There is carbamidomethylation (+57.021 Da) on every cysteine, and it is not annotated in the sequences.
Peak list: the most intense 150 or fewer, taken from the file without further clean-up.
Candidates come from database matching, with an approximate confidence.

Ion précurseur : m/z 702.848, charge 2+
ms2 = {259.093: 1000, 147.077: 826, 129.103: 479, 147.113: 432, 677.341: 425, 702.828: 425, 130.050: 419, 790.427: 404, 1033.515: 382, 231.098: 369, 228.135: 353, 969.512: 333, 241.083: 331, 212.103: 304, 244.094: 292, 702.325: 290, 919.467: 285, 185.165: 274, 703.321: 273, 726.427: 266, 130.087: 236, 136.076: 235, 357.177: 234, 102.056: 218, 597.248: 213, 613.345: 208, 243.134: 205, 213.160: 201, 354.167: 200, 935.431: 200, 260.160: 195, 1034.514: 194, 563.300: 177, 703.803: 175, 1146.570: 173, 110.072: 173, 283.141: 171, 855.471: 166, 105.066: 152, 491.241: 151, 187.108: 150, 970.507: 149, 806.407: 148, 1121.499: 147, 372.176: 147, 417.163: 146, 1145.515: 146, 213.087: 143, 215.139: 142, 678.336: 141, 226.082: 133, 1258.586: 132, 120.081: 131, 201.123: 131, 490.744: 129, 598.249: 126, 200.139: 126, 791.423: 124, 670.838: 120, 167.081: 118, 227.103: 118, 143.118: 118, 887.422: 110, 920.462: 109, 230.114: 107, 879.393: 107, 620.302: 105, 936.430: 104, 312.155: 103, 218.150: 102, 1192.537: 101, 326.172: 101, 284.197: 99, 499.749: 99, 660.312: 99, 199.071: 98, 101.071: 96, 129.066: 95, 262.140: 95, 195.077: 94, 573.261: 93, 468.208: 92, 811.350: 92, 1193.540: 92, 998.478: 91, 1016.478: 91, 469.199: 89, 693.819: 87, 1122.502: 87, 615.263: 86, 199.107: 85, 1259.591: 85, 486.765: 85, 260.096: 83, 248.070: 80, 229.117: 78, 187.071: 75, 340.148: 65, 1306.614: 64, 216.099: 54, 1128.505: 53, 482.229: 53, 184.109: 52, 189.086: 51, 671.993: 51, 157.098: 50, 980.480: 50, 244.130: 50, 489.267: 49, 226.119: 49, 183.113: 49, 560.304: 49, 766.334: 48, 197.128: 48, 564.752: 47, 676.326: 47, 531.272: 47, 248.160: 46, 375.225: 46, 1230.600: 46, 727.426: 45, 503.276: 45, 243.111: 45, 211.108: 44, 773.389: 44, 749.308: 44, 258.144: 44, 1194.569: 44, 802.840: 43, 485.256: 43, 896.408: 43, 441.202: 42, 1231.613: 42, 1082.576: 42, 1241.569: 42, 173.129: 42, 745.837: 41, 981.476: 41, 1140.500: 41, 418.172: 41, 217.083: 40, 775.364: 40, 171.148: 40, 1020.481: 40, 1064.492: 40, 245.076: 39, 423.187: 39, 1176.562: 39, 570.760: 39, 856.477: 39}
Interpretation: EEINELNRM[+15.9949]IQ
Confidence: almost certain, 99%
Other contenders: n/a
Modifications: oxidation on M9
Elemental formula: C57H97N17O22S
Calculated monoisotopic mass: 1403.6715 Da
Share of listed intensity explained: 50%
Bonds covered: 9 of 10
Neutral mass: 1403.681 Da
Peak annotations: 101.071 immonium Q, 102.056 a1, 129.066 y1-H2O, 130.050 y1-NH3, 147.077 y1, 200.139 int(IN-CO), 216.099 int(NE-CO), 226.082 int(NE-H2O), 228.135 int(IN), 231.098 a2, 241.083 b2-H2O, 243.134 y2-NH3, 244.094 int(NE), 259.093 b2, 260.096 b2 M+1, 260.160 y2, 354.167 b3-H2O, 357.177 int(EIN), 372.176 b3, 468.208 b4-H2O, 469.199 b4-NH3, 490.744 b8-H2O++, 491.241 b8-NH3++, 499.749 b8++, 531.272 int(LNRM[+15.9949]), 563.300 y4, 564.752 b9-NH3++, 573.261 b9++, 597.248 b5-H2O, 598.249 b5-H2O M+1, 613.345 y5-CH4SO, 615.263 b5, 660.312 y5-NH3, 677.341 y5, 726.427 y6-CH4SO, 727.426 y6-CH4SO M+1, 773.389 y6-NH3, 790.427 y6, 855.471 y7-CH4SO, 856.477 y7-CH4SO M+1, 919.467 y7, 969.512 y8-CH4SO, 970.507 y8-CH4SO M+1, 980.480 b8-H2O, 981.476 b8-H2O M+1, 998.478 b8, 1016.478 y8-NH3, 1033.515 y8, 1034.514 y8 M+1, 1128.505 b9-NH3, 1145.515 b9, 1241.569 b10-NH3

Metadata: The origin of the sample is Homo sapiens. Fragmentation was done with HCD.